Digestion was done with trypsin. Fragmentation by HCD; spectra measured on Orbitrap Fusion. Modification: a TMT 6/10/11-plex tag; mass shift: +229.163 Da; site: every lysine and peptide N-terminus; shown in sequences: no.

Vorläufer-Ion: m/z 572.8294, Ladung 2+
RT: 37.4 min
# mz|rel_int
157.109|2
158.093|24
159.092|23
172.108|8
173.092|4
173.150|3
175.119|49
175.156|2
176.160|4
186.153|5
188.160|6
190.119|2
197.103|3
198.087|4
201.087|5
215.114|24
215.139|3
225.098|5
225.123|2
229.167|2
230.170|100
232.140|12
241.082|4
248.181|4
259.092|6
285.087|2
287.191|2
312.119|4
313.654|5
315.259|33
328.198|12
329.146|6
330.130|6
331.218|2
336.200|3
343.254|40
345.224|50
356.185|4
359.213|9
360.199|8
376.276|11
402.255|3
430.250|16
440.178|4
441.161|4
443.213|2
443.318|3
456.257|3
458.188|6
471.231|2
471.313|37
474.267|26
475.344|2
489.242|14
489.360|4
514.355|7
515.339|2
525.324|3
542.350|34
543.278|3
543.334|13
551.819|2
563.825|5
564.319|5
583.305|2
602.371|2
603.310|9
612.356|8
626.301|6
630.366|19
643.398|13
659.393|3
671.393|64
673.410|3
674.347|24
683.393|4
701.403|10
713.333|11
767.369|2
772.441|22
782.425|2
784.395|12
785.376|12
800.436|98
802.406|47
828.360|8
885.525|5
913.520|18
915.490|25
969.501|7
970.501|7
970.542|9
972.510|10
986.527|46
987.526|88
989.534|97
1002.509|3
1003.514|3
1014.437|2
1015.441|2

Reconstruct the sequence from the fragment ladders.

For precursor m/z 572.8294 and charge 2+: neutral mass 1143.644 Da.

With water plus a proton (19.018) as the starting point, the y ladder from the C-terminus reads:
y1 175.119: +156.101 = R
y2 232.140: +57.021 = G
y3 345.224: +113.084 = L/I
y4 474.267: +129.043 = E
y5 603.310: +129.043 = E
y6 674.347: +71.037 = A
y7 802.406: +128.059 = Q
Step from the final y ion to the whole peptide (MH+): 342.25 = L/I with the terminal +229.16

b series, N-terminal residue first, counted from a proton (1.007):
b1 343.254: +342.247 = L/I with the terminal +229.16
b2 471.313: +128.059 = Q
b3 542.350: +71.037 = A
b4 671.393: +129.043 = E
b5 800.436: +129.043 = E
b6 913.520: +113.084 = L/I
b7 970.542: +57.022 = G
Step from the last b ion to MH+ less water: 156.10 = R

Assigned peptide IQAEELGR, theoretical mass 1143.645 Da. The mass differences alone cannot distinguish L from I.

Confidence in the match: high
Matched peaks: 175.119 [y1 +R], 232.140 [y2 +G], 345.224 [y3 +L], 474.267 [y4 +E], 603.310 [y5 +E], 674.347 [y6 +A], 802.406 [y7 +Q], 343.254 [b1 +I], 471.313 [b2 +Q], 542.350 [b3 +A], 671.393 [b4 +E], 800.436 [b5 +E], 913.520 [b6 +L], 970.542 [b7 +G], 157.109 [y1-H2O], 158.093 [y1-NH3], 215.114 [y2-NH3], 328.198 [y3-NH3], 456.257 [y4-H2O], 784.395 [y7-H2O], 785.376 [y7-NH3], 525.324 [b3-NH3], 782.425 [b5-H2O], 315.259 [a1], 443.318 [a2], 514.355 [a3], 643.398 [a4], 772.441 [a5], 885.525 [a6], 563.825 [parent-H2O++], 564.319 [parent-NH3++], 173.092 [internal AE-CO], 201.087 [internal AE], 241.082 [internal EE-H2O], 259.092 [internal EE], 312.119 [internal AEE-H2O], 329.146 [internal QAE], 330.130 [internal AEE], 443.213 [internal AEEL], 458.188 [internal QAEE], 230.170 [cleaved tag]
Probably co-isolated: EALSAWDSHEQGR, charge 3, m/z 572.28; its peaks: 360.199 [y3], 430.250 [b2], 489.242 [y4], 543.334 [b3], 626.301 [y5], 630.366 [b4], 701.403 [b5], 713.333 [y6], 828.360 [y7], 1002.509 [b7], 1014.437 [y8]